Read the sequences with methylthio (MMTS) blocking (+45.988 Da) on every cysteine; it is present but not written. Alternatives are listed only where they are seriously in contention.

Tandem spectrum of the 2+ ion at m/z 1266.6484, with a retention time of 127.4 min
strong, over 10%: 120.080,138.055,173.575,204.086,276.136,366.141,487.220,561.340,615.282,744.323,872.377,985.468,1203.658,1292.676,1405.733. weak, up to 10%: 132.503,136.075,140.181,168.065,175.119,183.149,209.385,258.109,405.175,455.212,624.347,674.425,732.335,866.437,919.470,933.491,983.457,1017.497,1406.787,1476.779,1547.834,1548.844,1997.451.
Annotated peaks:
1292.676,y11
985.468,b8
744.323,b6
120.080,imm F
561.340,y5
615.282,b5
487.220,b4
872.377,b7
276.136,FQ internal
1476.779,y13
1548.844,y14+i
1547.834,y14
405.175,FQE internal
674.425,y6
258.109,QE internal
Ranked matches:
- (pyro)-QDIFQEQLAAIPEFMNLGPLFK, 90%
Modified residues: cyclisation to pyroglutamate on the N-terminus
Chemical formula: C119H178N26O33S
Theoretical neutral mass: 2531.2770 Da
Mass error: +2.1 ppm
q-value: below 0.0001
From protein: Coatomer subunit gamma-2 (Copg2, Q9QXK3)
Position in protein: 608-629
Observed mass: 2531.282 Da

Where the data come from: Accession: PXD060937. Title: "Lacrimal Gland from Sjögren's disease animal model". Sample organism: Mus musculus. The sample: material: lacrimal gland; strain: NOR/LtJ (NOD-derived); health: Sjögren's disease model (dry eye); time: 38 weeks of age; extract: urea lysate, S-Trap tryptic digest. Proteins were cut into peptides with trypsin. For these measurements the instrument was Orbitrap Fusion ETD and fragmentation was done by HCD.